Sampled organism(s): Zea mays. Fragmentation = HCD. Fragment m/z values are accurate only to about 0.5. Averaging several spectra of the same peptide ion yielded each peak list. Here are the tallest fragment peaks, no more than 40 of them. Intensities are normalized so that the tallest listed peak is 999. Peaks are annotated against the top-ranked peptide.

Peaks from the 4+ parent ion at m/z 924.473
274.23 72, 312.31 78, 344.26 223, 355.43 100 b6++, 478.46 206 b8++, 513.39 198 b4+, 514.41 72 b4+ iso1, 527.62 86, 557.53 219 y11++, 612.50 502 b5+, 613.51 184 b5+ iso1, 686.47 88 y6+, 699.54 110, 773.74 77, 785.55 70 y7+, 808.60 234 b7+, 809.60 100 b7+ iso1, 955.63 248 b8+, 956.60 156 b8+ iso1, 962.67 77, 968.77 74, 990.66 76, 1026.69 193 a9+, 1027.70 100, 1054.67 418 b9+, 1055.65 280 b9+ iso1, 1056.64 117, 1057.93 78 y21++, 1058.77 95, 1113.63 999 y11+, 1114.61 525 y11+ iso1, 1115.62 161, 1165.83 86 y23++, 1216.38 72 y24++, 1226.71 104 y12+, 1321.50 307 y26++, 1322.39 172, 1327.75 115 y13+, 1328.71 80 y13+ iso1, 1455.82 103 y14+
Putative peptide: RIQDVPVM[Oxidation]VPLTSQGDSTSVIQTLPGSSVHESGTR, 90%
Modifications: oxidation on M8
Bond coverage: 15 of 34